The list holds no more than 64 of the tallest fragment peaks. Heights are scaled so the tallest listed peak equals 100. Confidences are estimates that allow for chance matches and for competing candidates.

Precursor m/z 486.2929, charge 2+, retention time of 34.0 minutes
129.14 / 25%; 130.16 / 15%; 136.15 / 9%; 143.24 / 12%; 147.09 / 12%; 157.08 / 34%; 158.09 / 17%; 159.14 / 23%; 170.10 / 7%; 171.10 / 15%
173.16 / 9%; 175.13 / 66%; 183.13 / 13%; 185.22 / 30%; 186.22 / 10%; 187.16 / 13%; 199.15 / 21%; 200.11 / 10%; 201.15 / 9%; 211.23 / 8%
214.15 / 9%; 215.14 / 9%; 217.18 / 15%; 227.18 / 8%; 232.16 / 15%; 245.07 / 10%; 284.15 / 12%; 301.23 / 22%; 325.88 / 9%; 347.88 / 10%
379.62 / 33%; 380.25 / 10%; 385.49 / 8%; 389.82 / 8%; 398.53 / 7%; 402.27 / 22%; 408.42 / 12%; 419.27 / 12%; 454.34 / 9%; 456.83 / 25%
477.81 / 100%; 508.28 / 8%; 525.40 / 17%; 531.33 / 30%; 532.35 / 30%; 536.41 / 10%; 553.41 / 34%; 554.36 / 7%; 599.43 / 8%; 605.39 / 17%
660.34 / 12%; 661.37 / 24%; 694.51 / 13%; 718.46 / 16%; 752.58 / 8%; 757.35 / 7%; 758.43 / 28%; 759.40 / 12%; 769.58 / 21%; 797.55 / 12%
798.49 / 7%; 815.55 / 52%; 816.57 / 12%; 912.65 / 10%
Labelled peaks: a1 = 129.14 | y1-H2O = 157.08 | y1 = 175.13 | y3-NH3 = 402.27 | y7++ = 408.42 | y3 = 419.27 | b4 = 454.34 | a5 = 525.40 | b5-NH3 = 536.41 | b5 = 553.41 | b5 isotope = 554.36 | y5 = 605.39 | y6 = 718.46 | b7 = 797.55 | y7 = 815.55 | y7 isotope = 816.57
Leading candidate: RPLSVPFR - secure
Modified residues: none
Error: +0.0 ppm
Bond coverage: 6 of 7
Source protein: Steroid C26-monooxygenase (cyp130, I7FJ56)
Residues: 396-403
Species: Mycolicibacterium smegmatis

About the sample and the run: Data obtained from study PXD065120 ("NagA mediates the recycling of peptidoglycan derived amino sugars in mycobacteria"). Organism: Mycolicibacterium smegmatis. Conditions of this sample: material: whole cells; medium: Middlebrook 7H9; time: mid-exponential phase (OD600 0.8); genotype: wild type. The digest was prepared with trypsin. The instrument used was Orbitrap Fusion. MS2 resolution: low (0.5 m/z tolerance).